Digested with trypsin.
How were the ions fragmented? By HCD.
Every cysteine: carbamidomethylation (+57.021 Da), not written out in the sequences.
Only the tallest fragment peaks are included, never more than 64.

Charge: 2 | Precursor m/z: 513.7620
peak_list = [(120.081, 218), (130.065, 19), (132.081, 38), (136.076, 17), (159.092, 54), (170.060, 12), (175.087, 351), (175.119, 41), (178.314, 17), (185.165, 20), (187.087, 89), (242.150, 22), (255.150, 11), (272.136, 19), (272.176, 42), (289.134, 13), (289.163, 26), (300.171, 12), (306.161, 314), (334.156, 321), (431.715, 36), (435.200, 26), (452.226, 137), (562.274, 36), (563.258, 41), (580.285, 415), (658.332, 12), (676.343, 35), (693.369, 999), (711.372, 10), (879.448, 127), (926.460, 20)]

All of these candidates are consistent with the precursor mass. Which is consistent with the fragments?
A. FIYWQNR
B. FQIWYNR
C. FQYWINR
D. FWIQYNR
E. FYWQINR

Choice D (FWIQYNR).

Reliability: 99%
Peak assignments:
mz,ion
693.369,y(5)+
580.285,y(4)+
334.156,b(2)+
306.161,a(2)+
120.081,imm F
452.226,y(3)+
879.448,y(6)+
159.092,imm W
272.176,internal WI-CO
563.258,y(4)-NH3+
175.119,y(1)+
431.715,y(6)-NH3++
562.274,y(4)-H2O+
676.343,y(5)-NH3+
435.200,y(3)-NH3+
289.163,y(2)+
242.150,internal IQ
272.136,y(2)-NH3+
136.076,imm Y
300.171,internal WI